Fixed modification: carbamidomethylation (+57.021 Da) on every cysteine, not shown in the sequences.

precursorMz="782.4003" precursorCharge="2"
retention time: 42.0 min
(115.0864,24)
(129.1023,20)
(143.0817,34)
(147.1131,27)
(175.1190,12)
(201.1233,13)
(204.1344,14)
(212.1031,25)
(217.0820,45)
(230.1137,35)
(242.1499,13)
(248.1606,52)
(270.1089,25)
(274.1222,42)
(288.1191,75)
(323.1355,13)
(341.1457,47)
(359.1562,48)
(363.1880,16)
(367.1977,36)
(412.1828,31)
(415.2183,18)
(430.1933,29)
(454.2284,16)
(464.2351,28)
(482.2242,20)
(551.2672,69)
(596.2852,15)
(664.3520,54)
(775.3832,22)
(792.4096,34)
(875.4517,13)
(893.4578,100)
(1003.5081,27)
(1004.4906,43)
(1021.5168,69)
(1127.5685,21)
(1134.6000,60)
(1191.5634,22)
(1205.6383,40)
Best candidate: AASEALQTQLSTDTK [near certain, 99%]
Formula: C64H110N18O27; Calculated monoisotopic mass: 1562.7788 Da; Share of listed intensity explained: 83%; Stretches of unproven order: none
Fragment assignments:
(115.0864,24) a2
(129.1023,20) y1-H2O
(143.0817,34) b2
(147.1131,27) y1
(175.1190,12) none
(201.1233,13) internal LS
(204.1344,14) none
(212.1031,25) b3-H2O
(217.0820,45) internal SE
(230.1137,35) b3
(242.1499,13) internal LQ
(248.1606,52) y2
(270.1089,25) internal ASE-H2O
(274.1222,42) none
(288.1191,75) internal ASE
(323.1355,13) none
(341.1457,47) b4-H2O
(359.1562,48) b4
(363.1880,16) y3
(367.1977,36) none
(412.1828,31) b5-H2O
(415.2183,18) none
(430.1933,29) b5
(454.2284,16) none
(464.2351,28) y4
(482.2242,20) none
(551.2672,69) y5
(596.2852,15) none
(664.3520,54) y6
(775.3832,22) y7-NH3
(792.4096,34) y7
(875.4517,13) y8-H2O
(893.4578,100) y8
(1003.5081,27) y9-H2O
(1004.4906,43) y9-NH3
(1021.5168,69) y9
(1127.5685,21) none
(1134.6000,60) y10
(1191.5634,22) none
(1205.6383,40) y11

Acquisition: The analysed material came from Homo sapiens. The proteins underwent trypsin digestion. The data were collected using HCD fragmentation.